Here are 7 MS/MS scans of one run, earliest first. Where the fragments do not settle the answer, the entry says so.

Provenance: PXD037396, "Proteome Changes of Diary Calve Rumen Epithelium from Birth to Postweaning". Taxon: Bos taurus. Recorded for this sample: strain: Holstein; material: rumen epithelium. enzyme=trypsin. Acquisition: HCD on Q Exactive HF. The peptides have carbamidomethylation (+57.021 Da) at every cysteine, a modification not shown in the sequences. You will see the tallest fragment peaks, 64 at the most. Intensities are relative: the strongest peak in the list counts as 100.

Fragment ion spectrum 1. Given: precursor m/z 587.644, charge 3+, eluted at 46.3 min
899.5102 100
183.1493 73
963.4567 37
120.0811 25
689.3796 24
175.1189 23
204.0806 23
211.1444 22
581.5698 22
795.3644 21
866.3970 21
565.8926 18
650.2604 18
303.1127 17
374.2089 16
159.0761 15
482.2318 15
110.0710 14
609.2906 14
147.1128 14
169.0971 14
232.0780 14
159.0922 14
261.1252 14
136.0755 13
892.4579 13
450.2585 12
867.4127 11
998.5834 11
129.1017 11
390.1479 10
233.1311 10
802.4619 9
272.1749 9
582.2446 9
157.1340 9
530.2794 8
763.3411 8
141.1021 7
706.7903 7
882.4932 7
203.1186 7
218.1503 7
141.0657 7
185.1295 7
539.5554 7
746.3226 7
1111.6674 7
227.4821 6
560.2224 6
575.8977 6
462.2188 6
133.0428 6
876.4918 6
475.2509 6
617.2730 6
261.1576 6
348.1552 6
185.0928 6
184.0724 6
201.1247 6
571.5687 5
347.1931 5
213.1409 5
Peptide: CAASPYLVPLTLHYR
How sure: 0.99
Calculated monoisotopic mass: 1759.9080 Da
Explained peaks:
899.5102 100 <y7>
183.1493 73 <unassigned>
963.4567 37 <unassigned>
120.0811 25 <unassigned>
689.3796 24 <y5>
175.1189 23 <y1>
204.0806 23 <a2>
211.1444 22 <unassigned>
581.5698 22 <unassigned>
795.3644 21 <unassigned>
866.3970 21 <unassigned>
565.8926 18 <unassigned>
650.2604 18 <b6>
303.1127 17 <b3>
374.2089 16 <internal-PYL>
159.0761 15 <unassigned>
482.2318 15 <unassigned>
110.0710 14 <imm(H)>
609.2906 14 <unassigned>
147.1128 14 <unassigned>
169.0971 14 <unassigned>
232.0780 14 <b2>
159.0922 14 <unassigned>
261.1252 14 <unassigned>
136.0755 13 <imm(Y)>
892.4579 13 <unassigned>
450.2585 12 <y7^2>
867.4127 11 <unassigned>
998.5834 11 <y8>
129.1017 11 <unassigned>
390.1479 10 <b4>
233.1311 10 <unassigned>
802.4619 9 <y6>
272.1749 9 <unassigned>
582.2446 9 <unassigned>
157.1340 9 <unassigned>
530.2794 8 <unassigned>
763.3411 8 <b7>
141.1021 7 <unassigned>
706.7903 7 <unassigned>
882.4932 7 <y7-17>
203.1186 7 <unassigned>
218.1503 7 <unassigned>
141.0657 7 <unassigned>
185.1295 7 <unassigned>
539.5554 7 <unassigned>
746.3226 7 <unassigned>
1111.6674 7 <y9>
227.4821 6 <unassigned>
560.2224 6 <unassigned>
575.8977 6 <unassigned>
462.2188 6 <unassigned>
133.0428 6 <a1>
876.4918 6 <unassigned>
475.2509 6 <unassigned>
617.2730 6 <unassigned>
261.1576 6 <unassigned>
348.1552 6 <internal-SPY>
185.0928 6 <unassigned>
184.0724 6 <unassigned>
201.1247 6 <unassigned>
571.5687 5 <unassigned>
347.1931 5 <unassigned>
213.1409 5 <unassigned>

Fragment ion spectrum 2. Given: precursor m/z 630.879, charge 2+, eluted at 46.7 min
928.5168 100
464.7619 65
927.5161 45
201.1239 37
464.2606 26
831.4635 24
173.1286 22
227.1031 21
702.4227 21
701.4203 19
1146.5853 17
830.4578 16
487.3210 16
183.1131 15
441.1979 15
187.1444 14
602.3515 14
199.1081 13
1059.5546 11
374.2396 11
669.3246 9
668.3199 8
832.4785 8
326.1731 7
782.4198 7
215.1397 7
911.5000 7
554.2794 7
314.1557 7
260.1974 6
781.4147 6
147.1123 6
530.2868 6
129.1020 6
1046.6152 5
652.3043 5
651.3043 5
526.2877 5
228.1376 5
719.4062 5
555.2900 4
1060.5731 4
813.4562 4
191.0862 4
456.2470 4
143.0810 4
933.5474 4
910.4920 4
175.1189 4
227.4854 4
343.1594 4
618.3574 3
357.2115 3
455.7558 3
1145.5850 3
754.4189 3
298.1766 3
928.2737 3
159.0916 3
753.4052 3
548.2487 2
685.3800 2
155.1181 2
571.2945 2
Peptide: TILTLTGVSSLR
How sure: 0.90
Calculated monoisotopic mass: 1259.7449 Da
Explained peaks:
928.5168 100 <unassigned>
464.7619 65 <unassigned>
927.5161 45 <unassigned>
201.1239 37 <unassigned>
464.2606 26 <unassigned>
831.4635 24 <unassigned>
173.1286 22 <unassigned>
227.1031 21 <unassigned>
702.4227 21 <unassigned>
701.4203 19 <unassigned>
1146.5853 17 <unassigned>
830.4578 16 <unassigned>
487.3210 16 <unassigned>
183.1131 15 <unassigned>
441.1979 15 <unassigned>
187.1444 14 <a2>
602.3515 14 <unassigned>
199.1081 13 <unassigned>
1059.5546 11 <unassigned>
374.2396 11 <unassigned>
669.3246 9 <unassigned>
668.3199 8 <unassigned>
832.4785 8 <y8>
326.1731 7 <unassigned>
782.4198 7 <unassigned>
215.1397 7 <b2>
911.5000 7 <unassigned>
554.2794 7 <unassigned>
314.1557 7 <unassigned>
260.1974 6 <unassigned>
781.4147 6 <unassigned>
147.1123 6 <unassigned>
530.2868 6 <unassigned>
129.1020 6 <unassigned>
1046.6152 5 <y10>
652.3043 5 <unassigned>
651.3043 5 <unassigned>
526.2877 5 <unassigned>
228.1376 5 <unassigned>
719.4062 5 <y7>
555.2900 4 <unassigned>
1060.5731 4 <unassigned>
813.4562 4 <unassigned>
191.0862 4 <unassigned>
456.2470 4 <unassigned>
143.0810 4 <unassigned>
933.5474 4 <y9>
910.4920 4 <unassigned>
175.1189 4 <y1>
227.4854 4 <unassigned>
343.1594 4 <unassigned>
618.3574 3 <y6>
357.2115 3 <unassigned>
455.7558 3 <unassigned>
1145.5850 3 <unassigned>
754.4189 3 <unassigned>
298.1766 3 <unassigned>
928.2737 3 <unassigned>
159.0916 3 <unassigned>
753.4052 3 <unassigned>
548.2487 2 <unassigned>
685.3800 2 <unassigned>
155.1181 2 <unassigned>
571.2945 2 <unassigned>

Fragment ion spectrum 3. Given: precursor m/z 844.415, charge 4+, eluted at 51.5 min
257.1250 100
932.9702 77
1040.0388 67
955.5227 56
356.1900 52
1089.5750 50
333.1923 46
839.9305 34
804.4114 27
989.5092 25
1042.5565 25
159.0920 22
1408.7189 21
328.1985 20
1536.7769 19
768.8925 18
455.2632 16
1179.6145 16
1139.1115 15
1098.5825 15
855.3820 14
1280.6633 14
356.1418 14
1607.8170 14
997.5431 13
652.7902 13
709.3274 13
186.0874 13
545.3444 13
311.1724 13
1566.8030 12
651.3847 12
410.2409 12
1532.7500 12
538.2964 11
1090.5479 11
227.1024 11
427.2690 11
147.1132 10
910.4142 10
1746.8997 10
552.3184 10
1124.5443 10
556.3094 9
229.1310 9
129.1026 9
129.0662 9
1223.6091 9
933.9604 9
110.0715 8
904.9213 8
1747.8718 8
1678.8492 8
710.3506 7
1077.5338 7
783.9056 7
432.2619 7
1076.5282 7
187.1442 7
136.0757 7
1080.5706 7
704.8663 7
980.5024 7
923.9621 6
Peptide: KMGEDMHTIGFGIYEVPEELTGQTNIHLSK
How sure: 0.60
Alternative assignments: another sequence or form (confidence 0.40)
Explained peaks:
257.1250 100 <unassigned>
932.9702 77 <unassigned>
1040.0388 67 <unassigned>
955.5227 56 <unassigned>
356.1900 52 <unassigned>
1089.5750 50 <unassigned>
333.1923 46 <y9^3>
839.9305 34 <unassigned>
804.4114 27 <unassigned>
989.5092 25 <unassigned>
1042.5565 25 <unassigned>
159.0920 22 <unassigned>
1408.7189 21 <unassigned>
328.1985 20 <unassigned>
1536.7769 19 <unassigned>
768.8925 18 <unassigned>
455.2632 16 <unassigned>
1179.6145 16 <unassigned>
1139.1115 15 <unassigned>
1098.5825 15 <y10>
855.3820 14 <b15^2>
1280.6633 14 <unassigned>
356.1418 14 <unassigned>
1607.8170 14 <unassigned>
997.5431 13 <y9>
652.7902 13 <b12^2>
709.3274 13 <b13^2>
186.0874 13 <unassigned>
545.3444 13 <unassigned>
311.1724 13 <unassigned>
1566.8030 12 <y14>
651.3847 12 <unassigned>
410.2409 12 <unassigned>
1532.7500 12 <unassigned>
538.2964 11 <unassigned>
1090.5479 11 <unassigned>
227.1024 11 <unassigned>
427.2690 11 <unassigned>
147.1132 10 <y1>
910.4142 10 <unassigned>
1746.8997 10 <unassigned>
552.3184 10 <unassigned>
1124.5443 10 <unassigned>
556.3094 9 <unassigned>
229.1310 9 <unassigned>
129.1026 9 <y1-18>
129.0662 9 <unassigned>
1223.6091 9 <unassigned>
933.9604 9 <unassigned>
110.0715 8 <imm(H)>
904.9213 8 <b16^2>
1747.8718 8 <unassigned>
1678.8492 8 <unassigned>
710.3506 7 <unassigned>
1077.5338 7 <unassigned>
783.9056 7 <y14^2>
432.2619 7 <unassigned>
1076.5282 7 <unassigned>
187.1442 7 <unassigned>
136.0757 7 <imm(Y)>
1080.5706 7 <y10-18>
704.8663 7 <unassigned>
980.5024 7 <y9-17>
923.9621 6 <unassigned>
Probably mixed in: AGQVVTIWAAGAGATHSPPTDLVWK (3+), giving 129.07 -> b2, 257.13 -> b3, 356.19 -> b4, 432.26 -> y3, 455.26 -> b5, 545.34 -> y4, 556.31 -> b6, 955.52 -> y8, 1042.56 -> y9, 1179.61 -> y10, 1280.66 -> y11, 1408.72 -> y13, 1536.78 -> y15, 1607.82 -> y16, 1678.85 -> y17

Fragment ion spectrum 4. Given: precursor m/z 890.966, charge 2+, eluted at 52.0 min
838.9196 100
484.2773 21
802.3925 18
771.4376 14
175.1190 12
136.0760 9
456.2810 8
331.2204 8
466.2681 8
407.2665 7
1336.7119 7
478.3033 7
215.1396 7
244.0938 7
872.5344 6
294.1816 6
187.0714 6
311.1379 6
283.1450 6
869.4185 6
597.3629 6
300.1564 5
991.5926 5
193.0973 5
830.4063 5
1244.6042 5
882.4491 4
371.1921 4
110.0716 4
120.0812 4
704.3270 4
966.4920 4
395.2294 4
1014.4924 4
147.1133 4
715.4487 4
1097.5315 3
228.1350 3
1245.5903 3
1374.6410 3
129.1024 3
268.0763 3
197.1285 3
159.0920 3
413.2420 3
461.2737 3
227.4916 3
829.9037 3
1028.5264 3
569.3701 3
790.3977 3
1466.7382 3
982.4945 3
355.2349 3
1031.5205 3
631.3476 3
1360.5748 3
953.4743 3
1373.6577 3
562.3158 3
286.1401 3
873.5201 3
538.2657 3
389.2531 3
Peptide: YFLNLVLVDEEDRR
How sure: 0.90
Calculated monoisotopic mass: 1779.9155 Da
Explained peaks:
838.9196 100 <unassigned>
484.2773 21 <unassigned>
802.3925 18 <unassigned>
771.4376 14 <unassigned>
175.1190 12 <y1>
136.0760 9 <imm(Y)>
456.2810 8 <unassigned>
331.2204 8 <y2>
466.2681 8 <unassigned>
407.2665 7 <unassigned>
1336.7119 7 <unassigned>
478.3033 7 <unassigned>
215.1396 7 <unassigned>
244.0938 7 <unassigned>
872.5344 6 <unassigned>
294.1816 6 <unassigned>
187.0714 6 <unassigned>
311.1379 6 <b2>
283.1450 6 <a2>
869.4185 6 <unassigned>
597.3629 6 <unassigned>
300.1564 5 <unassigned>
991.5926 5 <unassigned>
193.0973 5 <unassigned>
830.4063 5 <unassigned>
1244.6042 5 <unassigned>
882.4491 4 <prec-17^2>
371.1921 4 <unassigned>
110.0716 4 <unassigned>
120.0812 4 <imm(F)>
704.3270 4 <y5>
966.4920 4 <unassigned>
395.2294 4 <unassigned>
1014.4924 4 <y8-17>
147.1133 4 <unassigned>
715.4487 4 <unassigned>
1097.5315 3 <unassigned>
228.1350 3 <unassigned>
1245.5903 3 <unassigned>
1374.6410 3 <unassigned>
129.1024 3 <unassigned>
268.0763 3 <unassigned>
197.1285 3 <unassigned>
159.0920 3 <unassigned>
413.2420 3 <unassigned>
461.2737 3 <unassigned>
227.4916 3 <unassigned>
829.9037 3 <unassigned>
1028.5264 3 <unassigned>
569.3701 3 <unassigned>
790.3977 3 <unassigned>
1466.7382 3 <unassigned>
982.4945 3 <unassigned>
355.2349 3 <unassigned>
1031.5205 3 <y8>
631.3476 3 <unassigned>
1360.5748 3 <unassigned>
953.4743 3 <unassigned>
1373.6577 3 <unassigned>
562.3158 3 <unassigned>
286.1401 3 <unassigned>
873.5201 3 <unassigned>
538.2657 3 <b4>
389.2531 3 <unassigned>
Probably mixed in: DAGYEFDICFTSVQK (2+), giving 147.11 -> y1, 187.07 -> b2, 244.09 -> b3, 461.27 -> y4, 562.32 -> y5, 869.42 -> y7, 1097.53 -> y9, 1244.60 -> y10

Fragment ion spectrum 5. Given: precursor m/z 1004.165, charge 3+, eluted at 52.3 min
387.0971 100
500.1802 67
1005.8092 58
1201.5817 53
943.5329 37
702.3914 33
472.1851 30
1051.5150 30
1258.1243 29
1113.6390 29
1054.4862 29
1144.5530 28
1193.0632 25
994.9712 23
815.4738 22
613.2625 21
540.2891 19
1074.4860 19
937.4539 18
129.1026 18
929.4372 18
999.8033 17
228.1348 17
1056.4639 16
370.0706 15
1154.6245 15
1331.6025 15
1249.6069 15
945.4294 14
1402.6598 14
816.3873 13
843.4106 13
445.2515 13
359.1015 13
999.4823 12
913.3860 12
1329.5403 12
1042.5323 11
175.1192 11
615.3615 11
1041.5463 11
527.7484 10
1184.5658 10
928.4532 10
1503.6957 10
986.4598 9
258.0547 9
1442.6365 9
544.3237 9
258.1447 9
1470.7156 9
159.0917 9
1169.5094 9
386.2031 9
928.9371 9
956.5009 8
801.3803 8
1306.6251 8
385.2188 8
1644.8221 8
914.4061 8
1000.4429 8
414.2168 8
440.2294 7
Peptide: LKGIEEEEILPGFILCDPNNLCHSGR
How sure: 0.90
Calculated monoisotopic mass: 3009.4688 Da
Explained peaks:
387.0971 100 <unassigned>
500.1802 67 <unassigned>
1005.8092 58 <unassigned>
1201.5817 53 <unassigned>
943.5329 37 <unassigned>
702.3914 33 <unassigned>
472.1851 30 <unassigned>
1051.5150 30 <unassigned>
1258.1243 29 <unassigned>
1113.6390 29 <unassigned>
1054.4862 29 <y9>
1144.5530 28 <unassigned>
1193.0632 25 <unassigned>
994.9712 23 <unassigned>
815.4738 22 <unassigned>
613.2625 21 <unassigned>
540.2891 19 <unassigned>
1074.4860 19 <unassigned>
937.4539 18 <unassigned>
129.1026 18 <unassigned>
929.4372 18 <y16^2 isotope>
999.8033 17 <unassigned>
228.1348 17 <unassigned>
1056.4639 16 <unassigned>
370.0706 15 <unassigned>
1154.6245 15 <b10>
1331.6025 15 <unassigned>
1249.6069 15 <unassigned>
945.4294 14 <unassigned>
1402.6598 14 <unassigned>
816.3873 13 <unassigned>
843.4106 13 <unassigned>
445.2515 13 <unassigned>
359.1015 13 <unassigned>
999.4823 12 <unassigned>
913.3860 12 <unassigned>
1329.5403 12 <y11>
1042.5323 11 <unassigned>
175.1192 11 <y1>
615.3615 11 <unassigned>
1041.5463 11 <b9>
527.7484 10 <y9^2>
1184.5658 10 <unassigned>
928.4532 10 <b8>
1503.6957 10 <unassigned>
986.4598 9 <unassigned>
258.0547 9 <unassigned>
1442.6365 9 <y12>
544.3237 9 <unassigned>
258.1447 9 <unassigned>
1470.7156 9 <unassigned>
159.0917 9 <unassigned>
1169.5094 9 <y10>
386.2031 9 <unassigned>
928.9371 9 <y16^2>
956.5009 8 <unassigned>
801.3803 8 <unassigned>
1306.6251 8 <unassigned>
385.2188 8 <unassigned>
1644.8221 8 <unassigned>
914.4061 8 <unassigned>
1000.4429 8 <unassigned>
414.2168 8 <unassigned>
440.2294 7 <unassigned>

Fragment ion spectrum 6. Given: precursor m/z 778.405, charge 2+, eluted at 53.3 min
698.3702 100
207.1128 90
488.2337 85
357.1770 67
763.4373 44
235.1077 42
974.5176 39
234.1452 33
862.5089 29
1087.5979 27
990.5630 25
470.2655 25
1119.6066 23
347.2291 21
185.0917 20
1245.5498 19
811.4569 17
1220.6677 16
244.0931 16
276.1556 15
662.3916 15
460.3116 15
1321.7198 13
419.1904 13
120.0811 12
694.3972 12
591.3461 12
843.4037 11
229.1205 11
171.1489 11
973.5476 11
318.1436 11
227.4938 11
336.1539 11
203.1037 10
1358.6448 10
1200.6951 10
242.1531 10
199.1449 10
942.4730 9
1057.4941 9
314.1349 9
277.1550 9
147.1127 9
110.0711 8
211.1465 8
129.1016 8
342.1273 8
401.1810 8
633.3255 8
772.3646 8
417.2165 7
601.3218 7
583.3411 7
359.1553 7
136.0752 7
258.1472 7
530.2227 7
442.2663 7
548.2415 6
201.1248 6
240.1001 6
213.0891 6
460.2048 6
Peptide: SFTTEQVTAMLLSK
How sure: 0.99
Calculated monoisotopic mass: 1554.7963 Da
Explained peaks:
698.3702 100 <unassigned>
207.1128 90 <a2>
488.2337 85 <unassigned>
357.1770 67 <unassigned>
763.4373 44 <y7>
235.1077 42 <b2>
974.5176 39 <unassigned>
234.1452 33 <y2>
862.5089 29 <y8>
1087.5979 27 <unassigned>
990.5630 25 <y9>
470.2655 25 <unassigned>
1119.6066 23 <y10>
347.2291 21 <y3>
185.0917 20 <unassigned>
1245.5498 19 <unassigned>
811.4569 17 <unassigned>
1220.6677 16 <y11>
244.0931 16 <unassigned>
276.1556 15 <unassigned>
662.3916 15 <y6>
460.3116 15 <y4>
1321.7198 13 <unassigned>
419.1904 13 <b4-18>
120.0811 12 <imm(F)>
694.3972 12 <unassigned>
591.3461 12 <y5>
843.4037 11 <unassigned>
229.1205 11 <unassigned>
171.1489 11 <unassigned>
973.5476 11 <y9-17>
318.1436 11 <b3-18>
227.4938 11 <unassigned>
336.1539 11 <b3>
203.1037 10 <unassigned>
1358.6448 10 <unassigned>
1200.6951 10 <unassigned>
242.1531 10 <unassigned>
199.1449 10 <unassigned>
942.4730 9 <unassigned>
1057.4941 9 <unassigned>
314.1349 9 <unassigned>
277.1550 9 <unassigned>
147.1127 9 <y1>
110.0711 8 <unassigned>
211.1465 8 <unassigned>
129.1016 8 <y1-18>
342.1273 8 <unassigned>
401.1810 8 <unassigned>
633.3255 8 <unassigned>
772.3646 8 <unassigned>
417.2165 7 <internal-TAML>
601.3218 7 <unassigned>
583.3411 7 <unassigned>
359.1553 7 <internal-TEQ>
136.0752 7 <unassigned>
258.1472 7 <unassigned>
530.2227 7 <unassigned>
442.2663 7 <unassigned>
548.2415 6 <b5-18>
201.1248 6 <unassigned>
240.1001 6 <unassigned>
213.0891 6 <unassigned>
460.2048 6 <internal-TTEQ>
Probably mixed in: LDQLIYIPLPDEK (2+), giving 229.12 -> b2, 276.16 -> y2, 357.18 -> b3, 488.23 -> y4, 583.34 -> b5, 601.32 -> y5, 698.37 -> y6, 811.46 -> y7, 974.52 -> y8, 1087.60 -> y9

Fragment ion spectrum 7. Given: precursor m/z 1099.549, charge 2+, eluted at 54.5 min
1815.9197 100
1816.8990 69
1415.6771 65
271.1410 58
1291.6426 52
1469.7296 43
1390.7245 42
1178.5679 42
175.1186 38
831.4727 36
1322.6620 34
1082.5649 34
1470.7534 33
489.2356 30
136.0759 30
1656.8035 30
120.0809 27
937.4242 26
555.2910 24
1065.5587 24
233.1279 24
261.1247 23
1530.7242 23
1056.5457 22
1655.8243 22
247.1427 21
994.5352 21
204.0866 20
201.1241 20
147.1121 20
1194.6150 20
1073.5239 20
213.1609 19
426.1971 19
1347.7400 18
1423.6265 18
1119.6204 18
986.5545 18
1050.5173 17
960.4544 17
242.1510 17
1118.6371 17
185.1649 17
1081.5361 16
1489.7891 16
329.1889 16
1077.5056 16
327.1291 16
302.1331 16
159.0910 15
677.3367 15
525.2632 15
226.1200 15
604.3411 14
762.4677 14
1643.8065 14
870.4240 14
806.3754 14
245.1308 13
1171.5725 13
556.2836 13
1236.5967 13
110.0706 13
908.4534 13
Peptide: VSDIQWFQEAYGAVTQTVR
How sure: 0.99
Calculated monoisotopic mass: 2197.0804 Da
Explained peaks:
1815.9197 100 <unassigned>
1816.8990 69 <unassigned>
1415.6771 65 <unassigned>
271.1410 58 <unassigned>
1291.6426 52 <unassigned>
1469.7296 43 <y13>
1390.7245 42 <unassigned>
1178.5679 42 <unassigned>
175.1186 38 <y1>
831.4727 36 <y8>
1322.6620 34 <y12>
1082.5649 34 <unassigned>
1470.7534 33 <unassigned>
489.2356 30 <unassigned>
136.0759 30 <imm(Y)>
1656.8035 30 <unassigned>
120.0809 27 <imm(F)>
937.4242 26 <unassigned>
555.2910 24 <unassigned>
1065.5587 24 <y10>
233.1279 24 <unassigned>
261.1247 23 <unassigned>
1530.7242 23 <unassigned>
1056.5457 22 <unassigned>
1655.8243 22 <y14>
247.1427 21 <unassigned>
994.5352 21 <y9>
204.0866 20 <unassigned>
201.1241 20 <unassigned>
147.1121 20 <unassigned>
1194.6150 20 <y11>
1073.5239 20 <unassigned>
213.1609 19 <unassigned>
426.1971 19 <unassigned>
1347.7400 18 <unassigned>
1423.6265 18 <unassigned>
1119.6204 18 <unassigned>
986.5545 18 <unassigned>
1050.5173 17 <unassigned>
960.4544 17 <unassigned>
242.1510 17 <unassigned>
1118.6371 17 <unassigned>
185.1649 17 <unassigned>
1081.5361 16 <unassigned>
1489.7891 16 <unassigned>
329.1889 16 <unassigned>
1077.5056 16 <unassigned>
327.1291 16 <unassigned>
302.1331 16 <b3>
159.0910 15 <imm(W)>
677.3367 15 <unassigned>
525.2632 15 <b5-18>
226.1200 15 <unassigned>
604.3411 14 <y5>
762.4677 14 <unassigned>
1643.8065 14 <unassigned>
870.4240 14 <unassigned>
806.3754 14 <unassigned>
245.1308 13 <unassigned>
1171.5725 13 <unassigned>
556.2836 13 <unassigned>
1236.5967 13 <unassigned>
110.0706 13 <unassigned>
908.4534 13 <unassigned>